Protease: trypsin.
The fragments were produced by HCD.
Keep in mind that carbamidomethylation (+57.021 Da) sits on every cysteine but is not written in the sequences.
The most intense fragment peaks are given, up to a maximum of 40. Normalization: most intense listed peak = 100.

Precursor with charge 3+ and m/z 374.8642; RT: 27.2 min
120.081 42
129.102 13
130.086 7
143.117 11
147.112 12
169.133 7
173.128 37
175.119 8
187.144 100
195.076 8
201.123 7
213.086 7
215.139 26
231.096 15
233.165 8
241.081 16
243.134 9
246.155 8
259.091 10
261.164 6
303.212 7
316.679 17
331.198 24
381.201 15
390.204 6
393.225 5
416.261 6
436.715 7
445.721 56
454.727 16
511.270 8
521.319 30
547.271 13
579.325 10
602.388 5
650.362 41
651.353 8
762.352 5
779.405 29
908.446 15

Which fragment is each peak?
y1+ +K (147.112) | y2+ +R (303.212) | y4+ +FA (521.319) | y4++ (261.164) | y5+ +E (650.362) | y6+ +E (779.405) | y6++ (390.204) | y7+ +E (908.446) | y7++ (454.727) | y8++ +L (511.270) | b2+ +TL (215.139) | y1-H2O+ (129.102) | y1-NH3+ (130.086) | y5-H2O++ (316.679) | y6-H2O++ (381.201) | y7-H2O++ (445.721) | a2+ (187.144) | int EE-CO (231.096) | int EE-H2O (241.081) | int LE (243.134) | int EE (259.091) | imm. F (120.081)

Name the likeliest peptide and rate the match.
1. TLEEEFARK (prob. 0.99)